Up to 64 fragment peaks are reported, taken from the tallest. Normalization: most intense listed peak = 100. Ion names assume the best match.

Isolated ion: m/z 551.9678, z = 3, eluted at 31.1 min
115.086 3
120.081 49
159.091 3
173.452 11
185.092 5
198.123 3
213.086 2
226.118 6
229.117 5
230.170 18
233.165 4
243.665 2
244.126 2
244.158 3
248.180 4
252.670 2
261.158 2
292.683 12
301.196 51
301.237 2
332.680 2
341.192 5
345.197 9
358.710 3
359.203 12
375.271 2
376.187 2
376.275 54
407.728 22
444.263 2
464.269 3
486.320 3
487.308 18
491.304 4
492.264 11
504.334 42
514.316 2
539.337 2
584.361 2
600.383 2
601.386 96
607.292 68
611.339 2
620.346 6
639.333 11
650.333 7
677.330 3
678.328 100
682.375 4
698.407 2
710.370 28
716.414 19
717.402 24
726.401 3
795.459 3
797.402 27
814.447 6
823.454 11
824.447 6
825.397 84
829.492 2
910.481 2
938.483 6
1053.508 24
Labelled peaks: {"120.081": "imm. F", "185.092": "int(DP-CO)", "198.123": "int(PQ-CO)", "213.086": "int(DP)", "226.118": "int(PQ)", "229.117": "int(ID)", "230.170": "cleaved tag", "233.165": "int(FI-CO)", "244.158": "y2-NH3++", "252.670": "y2++", "261.158": "int(FI)", "292.683": "y3-NH3++", "301.196": "y3++", "345.197": "b1", "358.710": "y4++", "376.187": "int(FID)", "376.275": "y1", "464.269": "a2", "486.320": "y2-H2O", "487.308": "y2-NH3", "492.264": "b2", "504.334": "y2", "584.361": "y3-NH3", "601.386": "y3", "607.292": "b3", "650.333": "a4", "678.328": "b4", "698.407": "y4-H2O", "716.414": "y4", "797.402": "a5", "825.397": "b5", "829.492": "y5", "910.481": "a6", "938.483": "b6", "1053.508": "b7"}
Call: (tmt)-DFDAFIDPQK(tmt)
ID confidence: near certain
Not ruled out: none
Modified residues: a TMT 6/10/11-plex tag on the N-terminus and a TMT 6/10/11-plex tag on K10; Chemical formula: C71[13C]8H118N14[15N]2O22; Calculated monoisotopic mass: 1652.8816 Da; Precursor mass error: +0.0 ppm; Share of listed intensity explained: 80%; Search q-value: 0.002; Source protein: Phosphoribulokinase, chloroplastic (At1g32060, P25697); Position in protein: 226-235; Species: Arabidopsis thaliana; Measured neutral mass: 1652.882 Da; Termini: one end was not made by the enzyme; Order not shown by the fragments: none

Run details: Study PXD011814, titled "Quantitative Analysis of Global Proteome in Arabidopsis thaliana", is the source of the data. Derived from Arabidopsis thaliana. Conditions of this sample: material: seedling. The protease used was trypsin. Spectra from Q Exactive, fragmentation method HCD.